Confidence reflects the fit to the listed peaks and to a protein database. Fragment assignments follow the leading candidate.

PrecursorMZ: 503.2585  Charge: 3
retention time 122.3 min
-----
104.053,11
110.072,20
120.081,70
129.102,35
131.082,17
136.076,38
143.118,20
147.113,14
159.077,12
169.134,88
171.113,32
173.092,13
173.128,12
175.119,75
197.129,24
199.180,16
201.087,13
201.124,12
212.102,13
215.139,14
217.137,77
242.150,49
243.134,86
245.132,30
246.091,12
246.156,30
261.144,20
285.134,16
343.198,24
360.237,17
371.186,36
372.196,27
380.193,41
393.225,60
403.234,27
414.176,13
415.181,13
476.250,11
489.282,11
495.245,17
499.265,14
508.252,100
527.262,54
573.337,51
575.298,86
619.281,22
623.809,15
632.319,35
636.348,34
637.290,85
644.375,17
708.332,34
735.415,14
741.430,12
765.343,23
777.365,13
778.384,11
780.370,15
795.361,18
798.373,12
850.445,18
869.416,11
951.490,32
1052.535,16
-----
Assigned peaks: y1 +R at 175.119, y2 +K(+57.02) at 360.237, y3 +E at 489.282, y4 +F at 636.348, y5 +V at 735.415, y6 +D at 850.445, y7 +T at 951.490, y7++ at 476.250, y8 +T at 1052.535, y9++ +P at 575.298, y10++ +N at 632.319, b2 +LM at 245.132, y10-NH3++ at 623.809, a2 at 217.137, int. PTTD at 415.181, immonium M at 104.053, immonium F at 120.081
Top candidate: LMNPTTDVFEK(+57.02)R
Est. probability: 0.90
Mods: carbamidomethylation on K11
Chemical formula: C65H106N18O21S
Precursor error: +2.4 ppm
Share of listed intensity explained: 30%

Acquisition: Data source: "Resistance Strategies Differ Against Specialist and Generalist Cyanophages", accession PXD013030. Sample details: organism: Synechococcus; treatment: cyanophage infection. Digestion: trypsin. Spectra were acquired by HCD fragmentation; the instrument was Q Exactive.